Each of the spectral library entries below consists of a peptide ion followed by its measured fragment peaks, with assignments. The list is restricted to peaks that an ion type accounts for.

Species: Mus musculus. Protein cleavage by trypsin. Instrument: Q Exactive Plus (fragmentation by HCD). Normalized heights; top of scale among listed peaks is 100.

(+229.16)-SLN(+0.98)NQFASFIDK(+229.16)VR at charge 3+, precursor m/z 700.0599
{101.071, 9%}(Q immonium) {120.081, 97%}(F immonium) {158.092, 7%}(y1-17) {175.118, 57%}(y1) {230.076, 11%}(internal N(+0.98)N)
{230.169, 90%}(tag ion) {243.108, 10%}(internal NQ) {289.206, 12%}(a1) {316.225, 71%}(y3^2) {317.201, 45%}(b1)
{402.290, 13%}(a2) {430.285, 45%}(b2) {545.311, 100%}(b3) {614.416, 8%}(y3-17) {631.443, 23%}(y3)
{659.354, 31%}(b4) {694.388, 16%}(parent-17^3) {729.443, 10%}(y4-17) {746.469, 11%}(y4) {777.432, 30%}(y11^2)
{777.934, 39%}(y11^2 13C) {787.411, 36%}(b5) {834.946, 9%}(y12^2) {835.448, 14%}(y12^2 13C) {859.552, 7%}(y5)
{1006.620, 8%}(y6) {1093.652, 15%}(y7) {1164.691, 16%}(y8) {1311.757, 8%}(y9)
Reliability: confident

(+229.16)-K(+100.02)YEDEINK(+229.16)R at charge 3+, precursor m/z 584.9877
{102.055, 22%}(E immonium) {112.087, 10%}(R-17 immonium) {136.075, 76%}(Y immonium) {175.119, 54%}(y1) {230.170, 100%}(tag ion)
{380.254, 36%}(y4^2) {444.776, 90%}(y5^2) {458.280, 57%}(b1) {502.289, 20%}(y6^2) {515.348, 9%}(y2-17)
{578.984, 9%}(parent-18^3) {579.317, 13%}(parent-17^3) {621.342, 19%}(b2) {629.392, 18%}(y3-17) {750.382, 11%}(b3)
{865.411, 45%}(b4) {994.452, 18%}(b5)
Reliability: probable

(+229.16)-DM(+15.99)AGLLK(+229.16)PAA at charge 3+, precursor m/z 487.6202
{161.091, 6%}(y2) {230.169, 100%}(tag ion) {258.144, 46%}(y3) {317.201, 7%}(a1) {345.195, 13%}(b1)
{428.232, 4%}(b2-64) {492.230, 14%}(b2) {556.291, 12%}(b4-64) {602.359, 13%}(b7^2) {615.401, 6%}(y4)
{620.288, 17%}(b4) {669.373, 9%}(b5-64) {705.377, 5%}(a5) {733.371, 10%}(b5) {782.458, 4%}(b6-64)
Reliability: confident